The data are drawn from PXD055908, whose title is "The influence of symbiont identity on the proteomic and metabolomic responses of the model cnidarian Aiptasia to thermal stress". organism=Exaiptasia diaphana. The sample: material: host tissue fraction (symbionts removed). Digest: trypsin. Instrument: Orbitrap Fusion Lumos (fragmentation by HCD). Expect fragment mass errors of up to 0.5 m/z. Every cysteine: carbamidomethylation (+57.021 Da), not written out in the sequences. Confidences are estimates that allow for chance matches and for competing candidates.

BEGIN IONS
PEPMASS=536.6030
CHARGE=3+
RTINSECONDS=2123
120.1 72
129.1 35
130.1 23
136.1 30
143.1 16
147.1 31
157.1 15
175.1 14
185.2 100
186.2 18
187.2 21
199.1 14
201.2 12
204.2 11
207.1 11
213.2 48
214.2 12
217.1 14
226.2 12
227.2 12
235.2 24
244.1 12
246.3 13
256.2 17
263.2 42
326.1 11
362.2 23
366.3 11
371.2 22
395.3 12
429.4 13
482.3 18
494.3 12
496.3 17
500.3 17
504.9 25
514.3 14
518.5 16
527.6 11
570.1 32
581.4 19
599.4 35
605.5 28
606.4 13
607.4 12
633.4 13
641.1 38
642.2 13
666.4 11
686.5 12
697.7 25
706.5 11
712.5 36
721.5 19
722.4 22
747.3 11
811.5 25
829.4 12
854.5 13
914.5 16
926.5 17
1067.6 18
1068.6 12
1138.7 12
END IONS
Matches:
  KPFPEGEEIVYDGK, probability 0.99
PTMs: none | Share of listed intensity explained: 27% | Bond coverage: 8 of 13 | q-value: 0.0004 | Measured neutral mass: 1606.787 Da
Peak labels:
120.1 imm F
599.4 b5+
129.1 y1-H2O+
570.1 y10++
147.1 y1+
136.1 imm Y
187.2 b3++ or y2-NH3+
581.4 y5+
482.3 y4+
914.5 b8+
514.3 b9++
1138.7 y10+
226.2 b2+
204.2 y2+